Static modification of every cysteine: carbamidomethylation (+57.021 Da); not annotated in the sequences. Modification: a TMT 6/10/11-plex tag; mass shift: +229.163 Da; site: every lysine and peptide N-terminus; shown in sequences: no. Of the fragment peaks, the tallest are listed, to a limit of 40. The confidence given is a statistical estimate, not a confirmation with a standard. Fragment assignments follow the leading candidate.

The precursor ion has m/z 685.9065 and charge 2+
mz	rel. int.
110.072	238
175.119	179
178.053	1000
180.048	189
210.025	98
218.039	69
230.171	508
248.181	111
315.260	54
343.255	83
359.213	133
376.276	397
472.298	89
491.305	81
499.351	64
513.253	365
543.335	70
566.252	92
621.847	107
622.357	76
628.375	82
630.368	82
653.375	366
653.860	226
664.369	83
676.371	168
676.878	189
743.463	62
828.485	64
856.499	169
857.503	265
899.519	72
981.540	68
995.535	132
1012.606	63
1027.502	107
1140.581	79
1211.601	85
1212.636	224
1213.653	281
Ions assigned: 376.276 (y1+ +K) | 491.305 (y2+ +D) | 828.485 (y5+ +SLH) | 899.519 (y6+ +A) | 1012.606 (y7+ +L) | 359.213 (b1+ +E) | 472.298 (b2+ +L) | 543.335 (b3+ +A) | 630.368 (b4+ +S) | 743.463 (b5+ +L) | 995.535 (b7+ +HD) | 110.072 (immonium H) | 230.171 (whole tag)
Candidate: ELASLHDK (0.99)
PTMs: only the fixed ones; Formula: C55[13C]8H105N13[15N]2O18; Precursor mass error: +1.0 ppm; Bonds covered: 7 of 7; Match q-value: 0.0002; Protein match: Syntaxin 16 (Stx16, D3Z9R7); Taxon: Rattus norvegicus

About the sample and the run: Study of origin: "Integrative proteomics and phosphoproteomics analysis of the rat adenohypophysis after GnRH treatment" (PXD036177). The origin of the sample is Rattus norvegicus. Protease: trypsin. Recorded with HCD fragmentation (instrument: Q Exactive HF).